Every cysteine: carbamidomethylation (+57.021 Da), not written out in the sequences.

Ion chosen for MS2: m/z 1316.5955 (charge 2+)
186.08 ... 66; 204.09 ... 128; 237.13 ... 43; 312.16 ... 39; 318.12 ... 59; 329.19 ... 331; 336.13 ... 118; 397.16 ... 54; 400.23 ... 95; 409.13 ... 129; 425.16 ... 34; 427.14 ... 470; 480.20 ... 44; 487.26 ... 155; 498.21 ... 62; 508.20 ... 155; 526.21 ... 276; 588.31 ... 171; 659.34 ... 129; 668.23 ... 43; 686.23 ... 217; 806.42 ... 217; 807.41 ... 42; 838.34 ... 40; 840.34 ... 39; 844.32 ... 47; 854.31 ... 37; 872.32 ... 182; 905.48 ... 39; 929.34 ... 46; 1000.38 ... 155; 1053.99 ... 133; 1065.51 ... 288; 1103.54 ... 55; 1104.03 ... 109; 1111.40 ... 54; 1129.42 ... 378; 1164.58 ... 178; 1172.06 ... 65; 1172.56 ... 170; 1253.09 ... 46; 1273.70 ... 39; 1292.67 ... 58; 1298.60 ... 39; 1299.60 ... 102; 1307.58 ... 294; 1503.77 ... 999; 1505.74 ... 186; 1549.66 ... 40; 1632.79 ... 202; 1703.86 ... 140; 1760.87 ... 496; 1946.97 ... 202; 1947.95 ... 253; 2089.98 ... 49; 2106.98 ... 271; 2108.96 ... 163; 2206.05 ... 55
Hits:
* ECHVCWGAEPNKVCVFATSAPGR - 99%
Modifications: only the fixed ones
Molecular formula: C112H170N34O34S3
Theoretical neutral mass: 2631.1781 Da
Precursor error: -0.6 ppm
Backbone bonds with an ion: 18 of 22
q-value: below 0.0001
Taxon: Dreissena polymorpha
Order not fixed by the main ion series: E1-C2, P10-N11, P21-R23
Fragment assignments:
- 329.19: y3
- 400.23: y4
- 487.26: y5
- 588.31: y6
- 659.34: y7
- 806.42: y8
- 905.48: y9
- 1065.51: y10
- 1164.58: y11
- 1292.67: y12
- 1503.77: y14
- 1632.79: y15
- 1703.86: y16
- 1760.87: y17
- 1946.97: y18
- 2106.98: y19
- 1053.99: y19++
- 2206.05: y20
- 1103.54: y20++
- 1172.06: y21++
- 427.14: b3
- 526.21: b4
- 686.23: b5
- 872.32: b6
- 929.34: b7
- 1000.38: b8
- 1129.42: b9
- 312.16: y3-NH3
- 2089.98: y19-NH3
- 409.13: b3-H2O
- 508.20: b4-H2O
- 668.23: b5-H2O
- 854.31: b6-H2O
- 1111.40: b9-H2O
- 1549.66: b13-H2O
- 498.21: a4
- 844.32: a6
- 1307.58: parent-H2O++
- 237.13: int HV
- 397.16: int CHV
- 1104.03: y20++ isotope
- 1172.56: y21++ isotope

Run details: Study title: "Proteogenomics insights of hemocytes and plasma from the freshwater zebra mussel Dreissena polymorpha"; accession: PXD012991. Taxon: Dreissena polymorpha. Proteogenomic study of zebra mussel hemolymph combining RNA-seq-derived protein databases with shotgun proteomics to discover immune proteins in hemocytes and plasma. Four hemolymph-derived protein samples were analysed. Digestion enzyme: trypsin. Instrument for these spectra: Q Exactive.